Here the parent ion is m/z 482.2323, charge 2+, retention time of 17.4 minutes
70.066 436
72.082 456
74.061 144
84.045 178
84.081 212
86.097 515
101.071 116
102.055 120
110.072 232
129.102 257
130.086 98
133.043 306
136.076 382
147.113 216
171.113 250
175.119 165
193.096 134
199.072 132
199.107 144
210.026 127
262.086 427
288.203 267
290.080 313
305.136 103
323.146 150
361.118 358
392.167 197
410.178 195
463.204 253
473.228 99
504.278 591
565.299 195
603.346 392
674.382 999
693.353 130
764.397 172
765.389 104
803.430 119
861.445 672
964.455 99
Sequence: C(+57.02)EAVSEIR (very high, 99%)
Modified residues: carbamidomethylation on C1
Chemical formula: C38H66N12O15S
Calculated monoisotopic mass: 962.4491 Da
Mass error: +1.0 ppm
Matched intensity: 53%
Backbone bonds with an ion: 6 of 7
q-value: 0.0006
Order taken from the database: S5-E6
Fragment assignments:
* 175.119 = y1+
* 288.203 = y2+
* 504.278 = y4+
* 603.346 = y5+
* 674.382 = y6+
* 803.430 = y7+
* 290.080 = b2+
* 361.118 = b3+
* 133.043 = a1+
* 262.086 = a2+
* 473.228 = parent-H2O++
* 171.113 = internal AV
* 72.082 = Imm-V
* 84.045 = Imm-E-H2O
* 86.097 = Imm-L/I
* 102.055 = Imm-E

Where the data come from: The digesting enzyme was trypsin. Instrument for these spectra: Q Exactive Plus.